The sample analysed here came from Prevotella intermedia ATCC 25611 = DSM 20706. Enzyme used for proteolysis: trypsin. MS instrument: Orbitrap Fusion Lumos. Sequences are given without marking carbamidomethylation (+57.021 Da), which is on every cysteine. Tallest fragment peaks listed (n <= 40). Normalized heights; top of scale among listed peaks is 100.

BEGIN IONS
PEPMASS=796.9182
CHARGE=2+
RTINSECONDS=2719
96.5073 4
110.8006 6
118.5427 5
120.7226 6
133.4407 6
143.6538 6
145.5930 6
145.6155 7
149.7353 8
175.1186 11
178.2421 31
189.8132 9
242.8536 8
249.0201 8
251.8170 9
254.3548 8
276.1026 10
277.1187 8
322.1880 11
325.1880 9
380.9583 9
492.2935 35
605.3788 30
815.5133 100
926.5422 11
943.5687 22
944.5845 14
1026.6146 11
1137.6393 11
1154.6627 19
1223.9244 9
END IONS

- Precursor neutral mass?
  From (m/z − 1.00728) × 2 we get 1591.822 Da.

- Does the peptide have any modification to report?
  Yes; oxidation on M3 and oxidation on M5.

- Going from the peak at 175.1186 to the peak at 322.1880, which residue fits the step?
  A gap of 147.0694 fits phenylalanine (F), residue mass 147.0684.

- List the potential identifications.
  INM[Oxidation]QM[Oxidation]QPILGLFR (99%)

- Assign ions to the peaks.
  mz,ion
175.1186,y1
322.1880,y2
492.2935,y4
605.3788,y5
815.5133,y7
943.5687,y8
926.5422,y8-NH3
1026.6146,y9-CH4SO
1154.6627,y10-CH4SO
276.1026,int(M[Oxidation]Q)

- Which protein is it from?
  TonB-dependent receptor (PIOMA14_I_0635, A0A0S3UIA8), residues 447 to 459 (not unique: other genes encoding it, 12).